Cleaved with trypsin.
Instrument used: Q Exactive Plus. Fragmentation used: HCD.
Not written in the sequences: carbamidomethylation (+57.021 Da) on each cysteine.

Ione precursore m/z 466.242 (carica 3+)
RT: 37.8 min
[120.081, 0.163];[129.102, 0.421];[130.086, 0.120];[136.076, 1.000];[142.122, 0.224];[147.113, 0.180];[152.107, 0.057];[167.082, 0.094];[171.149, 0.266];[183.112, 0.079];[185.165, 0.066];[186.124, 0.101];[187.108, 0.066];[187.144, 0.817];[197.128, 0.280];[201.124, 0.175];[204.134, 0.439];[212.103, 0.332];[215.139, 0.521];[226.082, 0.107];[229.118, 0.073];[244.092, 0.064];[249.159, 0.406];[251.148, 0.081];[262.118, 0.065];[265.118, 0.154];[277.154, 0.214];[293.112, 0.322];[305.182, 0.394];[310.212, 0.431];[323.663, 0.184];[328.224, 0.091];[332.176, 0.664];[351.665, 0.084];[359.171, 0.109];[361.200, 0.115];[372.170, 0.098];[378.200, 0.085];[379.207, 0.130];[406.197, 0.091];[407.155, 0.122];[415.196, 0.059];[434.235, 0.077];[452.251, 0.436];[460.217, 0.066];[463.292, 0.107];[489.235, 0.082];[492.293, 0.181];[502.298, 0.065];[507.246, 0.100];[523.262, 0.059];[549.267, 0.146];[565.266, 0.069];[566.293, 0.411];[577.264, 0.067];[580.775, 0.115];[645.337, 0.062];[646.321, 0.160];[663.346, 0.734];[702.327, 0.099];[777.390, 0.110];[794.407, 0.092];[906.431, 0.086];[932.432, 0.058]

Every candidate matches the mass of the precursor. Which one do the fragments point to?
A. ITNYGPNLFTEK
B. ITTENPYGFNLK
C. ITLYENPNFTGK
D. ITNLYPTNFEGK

C, sequence ITLYENPNFTGK. Matched b and y ions stand at 4 for A, 2 for B, 11 for C and 3 for D.

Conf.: 0.99
Peak assignments:
imm(F) 120.081
y1-H2O+ 129.102
y1-NH3+ 130.086
imm(Y) 136.076
y1+ 147.113
y2-H2O+ 186.124
y2-NH3+ 187.108
a2+ 187.144
b2-H2O+ 197.128
y2+ 204.134
int(NP) 212.103
b2+ 215.139
int(EN-H2O) 226.082
int(EN) 244.092
int(LY-CO) 249.159
int(NF) 262.118
int(YE-CO) 265.118
int(LY) 277.154
int(YE) 293.112
y3+ 305.182
b3-H2O+ 310.212
y6-NH3++ 323.663
b3+ 328.224
y6++ 332.176
int(PNF) 359.171
int(TLY) 378.200
int(LYE) 406.197
int(YEN) 407.155
y4-H2O+ 434.235
y4+ 452.251
int(PNFT) 460.217
int(TLYE) 507.246
y5-NH3+ 549.267
y5+ 566.293
y6-H2O+ 645.337
y6-NH3+ 646.321
y6+ 663.346
y7+ 777.390
y8+ 906.431